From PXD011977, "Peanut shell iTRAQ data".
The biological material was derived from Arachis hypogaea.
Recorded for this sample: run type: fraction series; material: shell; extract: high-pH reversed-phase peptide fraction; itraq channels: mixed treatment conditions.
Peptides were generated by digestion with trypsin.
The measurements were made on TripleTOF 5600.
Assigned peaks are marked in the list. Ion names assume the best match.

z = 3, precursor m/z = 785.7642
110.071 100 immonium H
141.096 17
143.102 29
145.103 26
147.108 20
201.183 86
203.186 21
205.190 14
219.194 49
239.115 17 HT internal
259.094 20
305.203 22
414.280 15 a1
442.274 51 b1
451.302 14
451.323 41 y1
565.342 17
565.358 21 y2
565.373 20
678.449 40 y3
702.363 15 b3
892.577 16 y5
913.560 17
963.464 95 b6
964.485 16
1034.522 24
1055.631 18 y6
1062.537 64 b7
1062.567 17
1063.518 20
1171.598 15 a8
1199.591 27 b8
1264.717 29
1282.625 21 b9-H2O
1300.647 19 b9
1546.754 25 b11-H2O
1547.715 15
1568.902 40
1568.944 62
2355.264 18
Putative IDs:
- [+304.2054]-HMEGFGVHTYTLLNK[+304.2054] (confidence 99%)
Mods: an iTRAQ 8-plex tag on the N-terminus and an iTRAQ 8-plex tag on K15
Intensity explained: 49%
Backbone bonds with an ion: 10 of 14
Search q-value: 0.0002
From protein: Catalase (Ahy_A08g037744, A0A445BRP0)
Taxon: Arachis hypogaea
Measured neutral mass: 2354.271 Da